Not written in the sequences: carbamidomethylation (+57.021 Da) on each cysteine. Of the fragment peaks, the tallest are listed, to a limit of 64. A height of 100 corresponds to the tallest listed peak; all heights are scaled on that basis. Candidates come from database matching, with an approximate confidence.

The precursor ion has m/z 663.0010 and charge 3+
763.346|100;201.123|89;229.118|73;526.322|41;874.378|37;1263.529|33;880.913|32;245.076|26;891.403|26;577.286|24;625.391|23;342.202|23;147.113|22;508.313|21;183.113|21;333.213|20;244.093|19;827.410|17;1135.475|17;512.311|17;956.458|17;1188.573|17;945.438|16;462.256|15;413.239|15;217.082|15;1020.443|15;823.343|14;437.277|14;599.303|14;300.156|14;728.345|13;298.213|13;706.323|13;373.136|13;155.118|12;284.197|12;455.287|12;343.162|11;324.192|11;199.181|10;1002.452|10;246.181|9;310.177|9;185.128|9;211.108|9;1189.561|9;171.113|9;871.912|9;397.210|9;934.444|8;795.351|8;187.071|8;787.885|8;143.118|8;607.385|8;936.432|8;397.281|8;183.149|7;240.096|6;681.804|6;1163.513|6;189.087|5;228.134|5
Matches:
1. EVIIAVVGADEQGEDESVK (high)
PTMs: none
Chemical formula: C84H139N21O34
Theoretical neutral mass: 1985.9793 Da
Precursor mass error: +0.9 ppm
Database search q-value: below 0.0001
Organism: Bdellovibrio bacteriovorus
Precursor neutral mass: 1985.981 Da
Stretches of unproven order: E1-V2, G8-A9
What each peak is:
143.118	internal AV-CO
147.113	y1
171.113	internal AV
185.128	internal IA
187.071	internal AD
189.087	internal ES-CO
201.123	a2
211.108	b2-H2O
217.082	internal ES
228.134	internal VGA
229.118	b2
244.093	internal GAD
245.076	internal DE
246.181	y2
284.197	internal IAV
298.213	internal IIA
324.192	b3-H2O
333.213	y3
342.202	b3
343.162	internal VGAD
373.136	internal DEQ
397.281	internal VIIA
437.277	b4-H2O
455.287	b4
462.256	y4
508.313	b5-H2O
526.322	b5
577.286	y5
607.385	b6-H2O
625.391	b6
681.804	y13++
706.323	y6
763.346	y7
874.378	y8-NH3
891.403	y8
1020.443	y9
1135.475	y10
1263.529	y12

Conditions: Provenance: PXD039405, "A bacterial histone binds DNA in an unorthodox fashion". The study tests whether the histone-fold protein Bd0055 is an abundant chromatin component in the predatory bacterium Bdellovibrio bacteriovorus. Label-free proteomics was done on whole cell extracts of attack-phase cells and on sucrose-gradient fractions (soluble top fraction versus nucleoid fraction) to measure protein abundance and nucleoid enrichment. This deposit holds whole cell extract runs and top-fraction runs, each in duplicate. Recorded for this sample: organism: Bdellovibrio bacteriovorus; material: cells; extract: whole cell extract; method: Q Exactive, HCD, 120 min gradient. Proteins were subjected to digestion with trypsin. Fragment ions were generated by HCD.